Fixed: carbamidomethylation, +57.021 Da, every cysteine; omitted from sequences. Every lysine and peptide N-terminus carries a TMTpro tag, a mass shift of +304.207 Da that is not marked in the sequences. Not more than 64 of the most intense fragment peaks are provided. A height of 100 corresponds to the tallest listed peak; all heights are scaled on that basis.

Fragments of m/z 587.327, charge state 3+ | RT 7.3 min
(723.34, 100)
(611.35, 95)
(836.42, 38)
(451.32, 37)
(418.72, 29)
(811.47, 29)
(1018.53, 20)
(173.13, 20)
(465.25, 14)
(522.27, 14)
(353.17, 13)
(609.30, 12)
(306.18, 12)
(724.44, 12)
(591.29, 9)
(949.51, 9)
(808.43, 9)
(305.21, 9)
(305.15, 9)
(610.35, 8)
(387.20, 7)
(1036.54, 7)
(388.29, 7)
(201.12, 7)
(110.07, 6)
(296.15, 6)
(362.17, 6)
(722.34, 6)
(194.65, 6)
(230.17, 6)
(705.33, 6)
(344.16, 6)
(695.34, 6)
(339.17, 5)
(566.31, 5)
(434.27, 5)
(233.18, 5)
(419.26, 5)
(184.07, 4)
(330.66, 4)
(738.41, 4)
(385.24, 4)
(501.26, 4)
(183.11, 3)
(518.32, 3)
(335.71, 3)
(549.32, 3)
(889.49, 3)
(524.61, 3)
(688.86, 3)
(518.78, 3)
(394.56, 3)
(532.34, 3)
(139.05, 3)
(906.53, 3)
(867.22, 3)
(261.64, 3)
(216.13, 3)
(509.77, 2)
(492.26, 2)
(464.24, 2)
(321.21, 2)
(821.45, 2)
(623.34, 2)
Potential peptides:
- CGSNLLSICK [99%]
Modifications: only the fixed ones
Formula: C62[13C]14H132N16[15N]4O22S2
Explained intensity: 69%
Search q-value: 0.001
Protein's organism: Homo sapiens
Termini: one end was not made by the enzyme
Identified fragments: y1 451.32; y2 611.35; y2²⁺ 306.18; y3 724.44; y4 811.47; b1 465.25; b2 522.27; b3 609.30; b4 723.34; b5 836.42; b6 949.51; b7 1036.54; y5-H2O 906.53; b3-H2O 591.29; b4-H2O 705.33; b7-H2O 1018.53; a4 695.34; a5 808.43; internal LS-CO 173.13; internal LS-H2O 183.11; internal LS 201.12; whole tag 305.21

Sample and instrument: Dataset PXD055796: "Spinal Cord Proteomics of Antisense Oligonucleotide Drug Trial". Species sampled: Homo sapiens. Conditions of this sample: run type: fraction series; material: spinal cord tissue; extract: high-pH reversed-phase peptide fraction; fraction: 24. Peptides were produced with trypsin as the protease. Fragmentation was carried out by HCD, with Orbitrap Astral as the instrument.